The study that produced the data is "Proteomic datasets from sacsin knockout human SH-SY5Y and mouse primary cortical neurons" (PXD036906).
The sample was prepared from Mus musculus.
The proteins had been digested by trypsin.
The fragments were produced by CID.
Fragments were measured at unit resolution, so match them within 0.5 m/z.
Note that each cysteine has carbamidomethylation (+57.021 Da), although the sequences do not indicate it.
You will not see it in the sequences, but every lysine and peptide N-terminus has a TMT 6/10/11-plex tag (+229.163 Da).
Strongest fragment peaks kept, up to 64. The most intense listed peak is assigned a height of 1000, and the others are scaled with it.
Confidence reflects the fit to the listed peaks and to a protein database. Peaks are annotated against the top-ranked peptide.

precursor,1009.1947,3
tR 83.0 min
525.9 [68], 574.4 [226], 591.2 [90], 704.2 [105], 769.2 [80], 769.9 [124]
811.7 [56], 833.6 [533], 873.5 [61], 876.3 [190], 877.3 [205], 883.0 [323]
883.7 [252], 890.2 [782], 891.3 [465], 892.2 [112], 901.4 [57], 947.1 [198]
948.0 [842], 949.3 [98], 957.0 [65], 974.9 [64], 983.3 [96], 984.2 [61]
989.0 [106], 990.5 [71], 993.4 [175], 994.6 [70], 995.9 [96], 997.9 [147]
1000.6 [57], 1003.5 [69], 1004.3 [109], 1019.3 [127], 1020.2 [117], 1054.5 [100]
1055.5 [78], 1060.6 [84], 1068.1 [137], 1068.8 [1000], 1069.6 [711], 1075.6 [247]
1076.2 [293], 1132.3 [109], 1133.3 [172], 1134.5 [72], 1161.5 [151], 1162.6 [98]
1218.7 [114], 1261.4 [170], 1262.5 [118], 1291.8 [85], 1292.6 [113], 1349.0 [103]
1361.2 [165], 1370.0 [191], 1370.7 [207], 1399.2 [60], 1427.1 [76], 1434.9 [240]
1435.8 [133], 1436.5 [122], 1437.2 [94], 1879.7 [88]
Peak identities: 890.2 [y8] | 1019.3 [y9] | 1132.3 [y10] | 997.9 [y17++] | 1075.6 [y18++] | 1133.3 [y19++] | 1161.5 [y20++] | 1291.8 [y22++] | 591.2 [b3] | 704.2 [b4] | 876.3 [b6] | 574.4 [b8++] | 833.6 [b12++] | 948.0 [b14++] | 1068.8 [b16++] | 1370.0 [b22++] | 883.0 [b13++ or y15++] | 1004.3 [b15++ or a7] | 1261.4 [y11 or b9] | 891.3 [y8 13C]
First choice: TLFIGDRDNLYQVELEPSTSTELR (99%)
Modified residues: only the fixed ones | Chemical formula: C130[13C]4H214N33[15N]O45 | Explained intensity: 52% | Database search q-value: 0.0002 | Protein: Semaphorin-6B (Sema6b, O54951) | Precursor neutral mass: 3024.562 Da | Residues whose order the peaks leave open: T1-L2, N9-Q12, V13-E14, P17-E22, L23-R24